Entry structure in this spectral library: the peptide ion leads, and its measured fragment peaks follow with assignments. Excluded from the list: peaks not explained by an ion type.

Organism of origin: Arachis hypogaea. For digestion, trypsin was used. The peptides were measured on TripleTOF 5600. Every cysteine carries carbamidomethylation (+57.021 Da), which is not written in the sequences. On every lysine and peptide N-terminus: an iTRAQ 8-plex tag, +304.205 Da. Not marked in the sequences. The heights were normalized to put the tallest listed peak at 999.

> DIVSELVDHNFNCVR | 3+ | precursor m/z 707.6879
110.073: 555 "Imm-H"
175.122: 375 "y(1)"
253.092: 198 "int. DH"
420.237: 999 "b(1)"
434.226: 174 "y(3)"
533.324: 622 "b(2)"
548.256: 181 "y(4)"
632.384: 431 "b(3)"
695.335: 375 "y(5)"
701.419: 240 "b(4)-H2O"
719.422: 182 "b(4)"
792.349: 149 "y(6)-NH3"
809.383: 306 "y(6)"
848.472: 315 "b(5)"
946.437: 300 "y(7)"
961.560: 250 "b(6)"
1061.460: 149 "y(8)"
1160.526: 190 "y(9)"
1175.625: 190 "b(8)"
Match confidence: 0.99

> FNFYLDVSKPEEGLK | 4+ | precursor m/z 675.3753
136.076: 688 "Imm-Y"
451.310: 424 "y(1)"
452.287: 136 "b(1)"
564.397: 124 "y(2)"
566.325: 559 "b(2)"
621.413: 132 "y(3)"
685.387: 194 "a(3)"
713.387: 999 "b(3)"
862.493: 95 "y(5)-NH3"
876.461: 264 "b(4)"
976.560: 417 "y(6)"
1104.573: 187 "b(6)"
1495.880: 178 "y(8)"
1709.993: 124 "y(10)"
Match confidence: 0.99

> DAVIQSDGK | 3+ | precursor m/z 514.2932
242.152: 57 "int. IQ"
305.211: 99 "tag ion"
420.235: 703 "b(1)"
451.316: 144 "y(1)"
491.278: 999 "b(2)"
508.334: 110 "y(2)"
562.342: 205 "a(3)"
590.350: 486 "b(3)"
623.360: 115 "y(3)"
703.432: 174 "b(4)"
710.400: 224 "y(4)"
820.439: 131 "y(5)-H2O"
Match confidence: 0.99